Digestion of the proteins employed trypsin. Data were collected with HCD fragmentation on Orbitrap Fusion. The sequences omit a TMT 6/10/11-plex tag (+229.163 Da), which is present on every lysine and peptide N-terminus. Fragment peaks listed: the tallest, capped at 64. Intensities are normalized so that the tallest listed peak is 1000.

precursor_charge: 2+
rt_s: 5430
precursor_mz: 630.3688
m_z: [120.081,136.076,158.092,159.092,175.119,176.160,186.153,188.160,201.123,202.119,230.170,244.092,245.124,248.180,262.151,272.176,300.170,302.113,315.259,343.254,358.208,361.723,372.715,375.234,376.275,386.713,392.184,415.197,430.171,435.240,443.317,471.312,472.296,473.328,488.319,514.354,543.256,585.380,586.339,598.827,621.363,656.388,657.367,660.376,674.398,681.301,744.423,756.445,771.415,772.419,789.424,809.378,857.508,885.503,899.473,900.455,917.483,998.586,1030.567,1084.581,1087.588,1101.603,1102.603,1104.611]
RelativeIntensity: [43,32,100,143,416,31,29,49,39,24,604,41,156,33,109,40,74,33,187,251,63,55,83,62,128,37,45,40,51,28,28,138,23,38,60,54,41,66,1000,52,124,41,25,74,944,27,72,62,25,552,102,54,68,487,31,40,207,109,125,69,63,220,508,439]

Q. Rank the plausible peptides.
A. LQDWLISR
Estimated confidence: confident

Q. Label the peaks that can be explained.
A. 158.09 y1-17, 159.09 immonium W, 175.12 y1, 201.12 internal IS, 230.17 tag ion, 244.09 internal QD, 245.12 y2-17, 262.15 y2, 272.18 internal WL-28, 300.17 internal WL, 302.11 internal DW, 315.26 a1, 343.25 b1, 358.21 y3-17, 375.23 y3, 415.20 internal DWL, 430.17 internal QDW, 443.32 a2, 471.31 b2, 488.32 y4, 543.26 internal QDWL, 586.34 b3, 621.36 p-18^2, 656.39 y5-18, 657.37 y5-17, 674.40 y5, 744.42 a4, 771.42 y6-18, 772.42 b4, 789.42 y6, 857.51 a5, 885.50 b5, 899.47 y7-18, 900.46 y7-17, 917.48 y7, 998.59 b6